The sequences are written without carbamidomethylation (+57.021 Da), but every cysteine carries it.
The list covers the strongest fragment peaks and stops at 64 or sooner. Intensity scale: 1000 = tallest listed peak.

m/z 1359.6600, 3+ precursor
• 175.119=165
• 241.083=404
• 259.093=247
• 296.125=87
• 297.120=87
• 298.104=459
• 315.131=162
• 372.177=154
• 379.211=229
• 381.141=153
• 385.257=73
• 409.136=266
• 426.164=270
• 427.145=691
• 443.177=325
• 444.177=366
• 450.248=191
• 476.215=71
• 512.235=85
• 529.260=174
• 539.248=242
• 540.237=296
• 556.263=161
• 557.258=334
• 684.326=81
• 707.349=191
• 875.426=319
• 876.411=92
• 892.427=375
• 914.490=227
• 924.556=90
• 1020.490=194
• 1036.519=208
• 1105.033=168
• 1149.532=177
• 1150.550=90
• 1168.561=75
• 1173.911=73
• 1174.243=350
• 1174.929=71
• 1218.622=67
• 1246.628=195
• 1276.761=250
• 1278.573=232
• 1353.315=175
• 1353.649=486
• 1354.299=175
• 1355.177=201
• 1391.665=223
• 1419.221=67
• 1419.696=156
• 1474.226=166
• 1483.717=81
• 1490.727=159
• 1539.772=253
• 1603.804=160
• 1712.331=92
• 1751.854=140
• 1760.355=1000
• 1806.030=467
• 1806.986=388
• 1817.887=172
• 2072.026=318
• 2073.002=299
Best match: QGEELPSEELQESQGLLHPQEVQVLEEQGQQEAGFR via the M+1 peak
How sure: good
PTMs: none
Molecular formula: C173H271N49O65
Monoisotopic mass: 4074.9407 Da
Protein: Rho guanine nucleotide exchange factor 35 (ARHGEF35, A5YM69)
Order not fixed by the main ion series: Q1-E3, P6-E8, E9-Q14, G15-L17, P19-Q23, G29-Q30, Q31-E32, G34-F35
Fragment matches:
- y31(2+), 1760.355
- b4-NH3, 427.145
- parent-NH3(3+), 1353.649
- b3-NH3, 298.104
- internal EE-H2O, 241.083
- y8, 892.427
- b4, 444.177
- b5, 557.258
- internal PSEE, 443.177
- y18, 2072.026
- b5-NH3, 540.237
- b4-H2O, 426.164
- internal EE, 259.093
- b5-H2O, 539.248
- y11, 1278.573
- y3, 379.211
- y12, 1391.665
- y18(2+), 1036.519
- y22(2+), 1246.628
- y9, 1020.490
- y4, 450.248
- y6, 707.349
- y10, 1149.532
- parent-H2O(3+), 1353.315
- a5, 529.260
- y19(2+), 1105.033
- y26-NH3(2+), 1474.226
- y1, 175.119
- b3, 315.131
- internal PSEEL, 556.263
- y28(2+), 1603.804
- y13, 1490.727
- internal EEL, 372.177
- y31-NH3(2+), 1751.854
- b3-H2O, 297.120
- internal PSEELQ, 684.326

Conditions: The sample material stems from Homo sapiens. The peptides come from proteins digested with trypsin. Fragmentation by HCD.